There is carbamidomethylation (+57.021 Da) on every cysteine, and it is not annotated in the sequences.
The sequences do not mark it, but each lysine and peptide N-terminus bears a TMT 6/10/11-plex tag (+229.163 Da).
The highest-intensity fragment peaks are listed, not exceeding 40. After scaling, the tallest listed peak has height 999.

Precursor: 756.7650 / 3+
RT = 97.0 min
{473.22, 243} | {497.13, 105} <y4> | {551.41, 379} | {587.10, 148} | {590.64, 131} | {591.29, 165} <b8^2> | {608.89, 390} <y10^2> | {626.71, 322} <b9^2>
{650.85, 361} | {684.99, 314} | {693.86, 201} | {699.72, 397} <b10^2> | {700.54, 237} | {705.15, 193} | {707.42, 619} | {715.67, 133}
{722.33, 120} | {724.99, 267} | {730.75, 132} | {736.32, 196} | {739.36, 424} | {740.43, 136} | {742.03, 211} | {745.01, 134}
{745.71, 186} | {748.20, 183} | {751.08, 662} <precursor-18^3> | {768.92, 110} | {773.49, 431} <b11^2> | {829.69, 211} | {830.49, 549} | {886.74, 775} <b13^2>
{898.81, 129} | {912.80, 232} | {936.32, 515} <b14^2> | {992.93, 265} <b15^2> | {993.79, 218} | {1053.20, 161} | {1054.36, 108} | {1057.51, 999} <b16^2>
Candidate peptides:
1. RLQLNPTQAFFLLVNQH - 99%
Elemental formula: C102[13C]4H167N28[15N]O26
Calculated mass: 2267.2742 Da
Precursor mass error: -0.4 ppm
Intensity explained: 43%
Cleavages seen: 9 of 16
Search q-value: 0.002
Organism: Mus musculus

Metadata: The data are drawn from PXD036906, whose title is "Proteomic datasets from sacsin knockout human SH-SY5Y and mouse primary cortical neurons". The material is from Mus musculus. The proteins were cleaved with trypsin. Precursors were fragmented using CID. The fragment scans are low resolution (about ±0.5 m/z).